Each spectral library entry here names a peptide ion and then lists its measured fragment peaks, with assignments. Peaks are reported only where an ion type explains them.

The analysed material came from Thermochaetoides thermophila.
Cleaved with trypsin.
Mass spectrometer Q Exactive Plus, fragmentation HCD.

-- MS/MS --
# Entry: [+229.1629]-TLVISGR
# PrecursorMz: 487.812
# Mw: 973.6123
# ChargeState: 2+
112.087 | 11 "R-NH3 immonium"
158.092 | 30 "y(1)-NH3"
175.118 | 45 "y(1)"
215.113 | 16 "y(2)-NH3"
230.169 | 61 "cleaved tag"
232.139 | 6 "y(2)"
302.145 | 23 "y(3)-NH3"
303.222 | 10 "a(1)"
319.171 | 6 "y(3)"
331.217 | 20 "b(1)"
415.229 | 5 "y(4)-NH3"
416.307 | 4 "a(2)"
432.252 | 11 "y(4)"
444.300 | 39 "b(2)"
478.807 | 35 "precursor-H2O++"
515.372 | 8 "a(3)"
531.323 | 21 "y(5)"
543.369 | 100 "b(3)"
644.407 | 34 "y(6)"
656.453 | 53 "b(4)"
725.473 | 6 "b(5)-H2O"
743.485 | 26 "b(5)"
782.492 | 6 "b(6)-H2O"
800.512 | 12 "b(6)"
Probability correct: 0.99

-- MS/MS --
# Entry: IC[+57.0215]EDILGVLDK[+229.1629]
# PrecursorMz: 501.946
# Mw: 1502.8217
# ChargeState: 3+
133.043 | 2 "C(cam) immonium"
157.097 | 2 "internal GV"
201.123 | 4 "internal DI-CO"
229.117 | 4 "internal DI"
230.169 | 8 "cleaved tag"
245.076 | 2 "internal ED"
270.180 | 2 "internal LGV"
274.121 | 7 "b(2)"
284.195 | 2 "internal ILG"
290.079 | 4 "internal C[+57.0215]E"
302.696 | 4 "y(3)++"
342.202 | 2 "internal DIL"
358.160 | 2 "internal EDI"
376.274 | 52 "y(1)"
399.223 | 2 "internal DILG"
403.163 | 3 "b(3)"
405.106 | 22 "internal C[+57.0215]ED"
471.242 | 2 "internal EDIL"
473.290 | 2 "y(2)-H2O"
490.195 | 5 "a(4)"
491.301 | 100 "y(2)"
500.180 | 2 "b(4)-H2O"
518.190 | 25 "b(4)"
603.279 | 8 "a(5)"
604.385 | 65 "y(3)"
613.263 | 2 "b(5)-H2O"
631.274 | 17 "b(5)"
703.452 | 3 "y(4)"
744.356 | 1 "b(6)"
760.475 | 13 "y(5)"
773.385 | 5 "a(7)"
783.370 | 3 "b(7)-H2O"
801.380 | 9 "b(7)"
900.445 | 2 "b(8)"
Probability correct: 0.99